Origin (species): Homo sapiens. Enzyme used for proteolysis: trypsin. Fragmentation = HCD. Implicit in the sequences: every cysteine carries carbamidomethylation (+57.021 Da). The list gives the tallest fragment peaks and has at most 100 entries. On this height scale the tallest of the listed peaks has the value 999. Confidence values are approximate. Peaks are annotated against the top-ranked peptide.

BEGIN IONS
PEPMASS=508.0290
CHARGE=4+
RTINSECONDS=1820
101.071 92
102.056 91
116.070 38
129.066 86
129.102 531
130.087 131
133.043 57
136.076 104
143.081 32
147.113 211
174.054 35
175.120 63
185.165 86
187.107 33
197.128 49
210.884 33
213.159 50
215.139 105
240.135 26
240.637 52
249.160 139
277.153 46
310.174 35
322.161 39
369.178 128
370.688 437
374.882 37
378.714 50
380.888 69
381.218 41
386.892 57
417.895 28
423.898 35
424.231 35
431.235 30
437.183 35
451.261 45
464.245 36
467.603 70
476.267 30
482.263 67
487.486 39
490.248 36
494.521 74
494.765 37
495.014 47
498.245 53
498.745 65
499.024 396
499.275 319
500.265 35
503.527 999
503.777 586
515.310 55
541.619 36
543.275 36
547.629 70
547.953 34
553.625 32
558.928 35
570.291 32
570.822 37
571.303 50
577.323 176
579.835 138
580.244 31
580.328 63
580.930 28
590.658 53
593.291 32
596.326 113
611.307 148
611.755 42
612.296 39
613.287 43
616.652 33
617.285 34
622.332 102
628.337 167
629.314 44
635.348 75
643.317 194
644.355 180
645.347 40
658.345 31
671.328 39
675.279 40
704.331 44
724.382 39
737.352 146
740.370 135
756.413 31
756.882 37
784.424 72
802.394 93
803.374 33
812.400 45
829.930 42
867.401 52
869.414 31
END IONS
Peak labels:
ion	m/z
y1	147.113
y7^2+	451.261
y8^2+	515.310
y9^2+	579.835
y9^3+	386.892
y10^2+	644.355
y11^3+	467.603
y13^2+	829.930
y13^3+	553.625
y14^3+	596.326
b4	500.265
b5	629.314
b15^3+	628.337
y1-H2O	129.102
y1-NH3	130.087
y9-H2O^2+	570.822
y10-H2O^2+	635.348
y12-H2O^2+	756.413
b4-H2O	482.263
b5-H2O	611.307
b5-NH3	612.296
b6-H2O	724.382
b13-H2O^2+	812.400
a1	102.056
a2	215.139
prec-H2O^4+	503.527
prec-NH3^4+	503.777
Peptide: ELKEEIEEKNRENLKK
ID confidence: 99%
PTMs: none | Elemental formula: C86H149N25O31 | Monoisotopic mass: 2028.0851 Da | Precursor mass error: +0.9 ppm | Bonds covered: 9 of 15 | Protein match: Rho-associated protein kinase 1 (ROCK1, Q13464) | Taxon: Homo sapiens | Precursor neutral mass: 2028.087 Da | Order not fixed by the main ion series: E1-L2, N10-K15